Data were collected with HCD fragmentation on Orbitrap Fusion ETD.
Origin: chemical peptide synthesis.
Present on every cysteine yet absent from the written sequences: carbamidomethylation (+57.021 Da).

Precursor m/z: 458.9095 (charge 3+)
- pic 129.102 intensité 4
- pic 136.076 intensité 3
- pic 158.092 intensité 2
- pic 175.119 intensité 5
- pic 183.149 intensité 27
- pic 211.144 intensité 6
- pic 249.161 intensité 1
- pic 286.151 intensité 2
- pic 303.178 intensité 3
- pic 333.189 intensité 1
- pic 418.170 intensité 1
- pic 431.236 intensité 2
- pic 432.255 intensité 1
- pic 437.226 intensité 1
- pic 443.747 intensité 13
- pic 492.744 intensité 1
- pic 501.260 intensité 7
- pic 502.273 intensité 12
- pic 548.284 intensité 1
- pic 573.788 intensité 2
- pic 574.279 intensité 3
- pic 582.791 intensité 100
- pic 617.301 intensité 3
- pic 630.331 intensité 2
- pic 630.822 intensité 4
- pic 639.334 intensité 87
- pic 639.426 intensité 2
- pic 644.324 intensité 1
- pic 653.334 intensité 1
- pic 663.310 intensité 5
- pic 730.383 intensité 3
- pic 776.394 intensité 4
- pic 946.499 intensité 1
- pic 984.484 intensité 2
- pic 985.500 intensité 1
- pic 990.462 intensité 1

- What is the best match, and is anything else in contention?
  PLYDRLDAQGAR
Match probability: 0.99
Other contenders: none in contention

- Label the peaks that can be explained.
  immonium Y	136.076
y1-NH3	158.092
y1	175.119
a2	183.149
b2	211.144
y3-NH3	286.151
y3	303.178
y4	431.236
b7(2+)	437.226
y8(2+)	443.747
y9-NH3(2+)	492.744
y9(2+)	501.260
y5	502.273
internal-LYDR	548.284
y10-H2O(2+)	573.788
y10-NH3(2+)	574.279
y10(2+)	582.791
y6	617.301
y11-H2O(2+)	630.331
y11-NH3(2+)	630.822
y11(2+)	639.334
y7	730.383
y9-NH3	984.484
y9-NH3 13C	985.500

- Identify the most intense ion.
  What appears at m/z 582.791 is y10(2+), namely the last 10 residues (YDRLDAQGAR), charge 2+.

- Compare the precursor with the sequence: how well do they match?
  +1.1 ppm, based on a calculated m/z of 458.9090.

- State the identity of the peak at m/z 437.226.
  The ion at m/z 437.226 is b7(2+), corresponding to the first 7 residues (PLYDRLD), charge 2+.

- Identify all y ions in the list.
  y1, y3, y4, y5, y6, y7, y8, y9, y10 and y11.